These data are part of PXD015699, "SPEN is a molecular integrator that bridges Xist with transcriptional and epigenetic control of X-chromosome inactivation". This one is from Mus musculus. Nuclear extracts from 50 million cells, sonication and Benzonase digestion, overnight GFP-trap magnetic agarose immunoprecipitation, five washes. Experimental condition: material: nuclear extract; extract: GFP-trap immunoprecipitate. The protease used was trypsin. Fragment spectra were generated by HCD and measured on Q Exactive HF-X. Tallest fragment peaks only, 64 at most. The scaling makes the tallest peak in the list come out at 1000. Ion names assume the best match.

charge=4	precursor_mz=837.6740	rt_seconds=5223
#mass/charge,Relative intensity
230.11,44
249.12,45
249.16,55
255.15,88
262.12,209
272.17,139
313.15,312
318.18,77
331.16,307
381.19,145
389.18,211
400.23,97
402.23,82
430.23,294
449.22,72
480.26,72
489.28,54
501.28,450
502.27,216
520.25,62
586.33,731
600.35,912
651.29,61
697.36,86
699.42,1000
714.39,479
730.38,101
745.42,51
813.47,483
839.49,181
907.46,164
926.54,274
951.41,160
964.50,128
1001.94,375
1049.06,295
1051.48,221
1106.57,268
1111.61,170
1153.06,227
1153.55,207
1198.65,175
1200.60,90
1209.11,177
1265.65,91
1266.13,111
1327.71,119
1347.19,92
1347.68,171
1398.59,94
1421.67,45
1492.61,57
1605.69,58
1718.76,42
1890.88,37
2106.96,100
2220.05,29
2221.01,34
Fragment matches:
272.17 → y2
400.23 → y3
501.28 → y4
600.35 → y5
699.42 → y6
926.54 → y8
907.46 → y16++
1209.11 → y21++
1265.65 → y22++
1347.19 → y23++
331.16 → b3
430.23 → b4
255.15 → y2-NH3
313.15 → b3-H2O
402.23 → a4
230.11 → TQ internal
389.18 → PQY internal
730.38 → PQYILD internal
1347.68 → y23++ isotope
First choice: TTQVPQYILDDFIQNDRAAECNIVVTQPR
How sure: high, 90%
Could also be: n/a
PTMs: none
Monoisotopic mass: 3346.6616 Da
Precursor mass error: +1.6 ppm
Matched intensity: 45%
Backbone bonds with an ion: 12 of 28
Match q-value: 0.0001
Source protein: ATP-dependent RNA helicase A (Dhx9, O70133)
Measured neutral mass: 3346.667 Da